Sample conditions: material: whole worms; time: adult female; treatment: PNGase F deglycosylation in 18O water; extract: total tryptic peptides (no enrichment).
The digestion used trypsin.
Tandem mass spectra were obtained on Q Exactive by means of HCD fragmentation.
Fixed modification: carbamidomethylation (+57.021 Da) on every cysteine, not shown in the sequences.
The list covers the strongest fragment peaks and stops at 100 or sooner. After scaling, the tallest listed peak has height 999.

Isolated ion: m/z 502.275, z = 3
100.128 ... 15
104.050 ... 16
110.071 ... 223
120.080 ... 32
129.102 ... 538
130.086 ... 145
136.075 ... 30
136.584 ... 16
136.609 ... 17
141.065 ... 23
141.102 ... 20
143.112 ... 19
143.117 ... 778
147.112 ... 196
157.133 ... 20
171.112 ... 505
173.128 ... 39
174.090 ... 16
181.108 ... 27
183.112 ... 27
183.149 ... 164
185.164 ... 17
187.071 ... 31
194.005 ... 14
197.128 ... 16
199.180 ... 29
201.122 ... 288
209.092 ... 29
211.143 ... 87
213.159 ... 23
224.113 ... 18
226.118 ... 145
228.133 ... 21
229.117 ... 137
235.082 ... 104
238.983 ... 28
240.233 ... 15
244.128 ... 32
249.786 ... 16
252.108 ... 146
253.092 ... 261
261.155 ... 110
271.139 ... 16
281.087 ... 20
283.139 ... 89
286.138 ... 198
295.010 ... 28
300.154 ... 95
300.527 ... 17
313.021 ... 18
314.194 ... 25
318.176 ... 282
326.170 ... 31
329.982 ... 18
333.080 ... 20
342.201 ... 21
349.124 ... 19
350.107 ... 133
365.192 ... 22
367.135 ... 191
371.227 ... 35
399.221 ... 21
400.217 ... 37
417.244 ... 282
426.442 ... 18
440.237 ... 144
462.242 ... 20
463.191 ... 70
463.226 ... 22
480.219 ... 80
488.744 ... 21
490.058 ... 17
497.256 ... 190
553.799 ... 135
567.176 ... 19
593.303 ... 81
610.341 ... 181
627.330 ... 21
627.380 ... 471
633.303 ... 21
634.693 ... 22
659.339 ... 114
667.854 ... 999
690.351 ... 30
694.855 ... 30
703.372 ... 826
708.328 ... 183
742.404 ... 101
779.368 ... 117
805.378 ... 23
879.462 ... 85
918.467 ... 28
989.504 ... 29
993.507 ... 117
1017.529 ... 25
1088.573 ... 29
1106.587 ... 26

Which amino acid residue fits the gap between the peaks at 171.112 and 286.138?
Observed difference: 115.026. Matching residue: aspartate (D). Residue mass: 115.027.

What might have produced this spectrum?
- VADIINHDPIVGNK: 0.99

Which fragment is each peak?
110.07 imm H; 129.10 y(1)-H2O; 130.09 y(1)-NH3; 143.12 a(2); 147.11 y(1); 171.11 b(2); 183.15 internal PI-CO; 185.16 internal IV-CO; 187.07 internal AD; 201.12 internal DI-CO; 211.14 internal PI; 213.16 internal IV; 224.11 internal NH-CO; 228.13 internal IN; 229.12 internal DI; 244.13 y(2)-NH3; 252.11 internal NH; 253.09 internal HD; 261.16 y(2); 271.14 internal VGN; 286.14 b(3); 300.15 internal ADI; 314.19 y(6)++; 318.18 y(3); 326.17 internal DPI; 342.20 internal DII; 365.19 internal INH; 367.14 internal NHD; 371.23 a(4); 399.22 b(4); 400.22 y(4)-NH3; 417.24 y(4); 440.24 y(8)++; 463.23 internal HDPI; 480.22 internal INHD; 488.74 y(9)-NH3++; 497.26 y(9)++; 553.80 y(10)++; 610.34 y(11)++; 627.38 y(6); 659.34 y(12)-NH3++; 667.85 y(12)++; 694.86 y(13)-NH3++; 703.37 y(13)++; 742.40 y(7); 879.46 y(8); 993.51 y(9); 1088.57 b(10); 1106.59 y(10)

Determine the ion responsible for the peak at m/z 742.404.
m/z 742.404 corresponds to y(7), i.e. the last 7 residues (DPIVGNK), charge 1+.

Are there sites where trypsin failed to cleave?
Zero.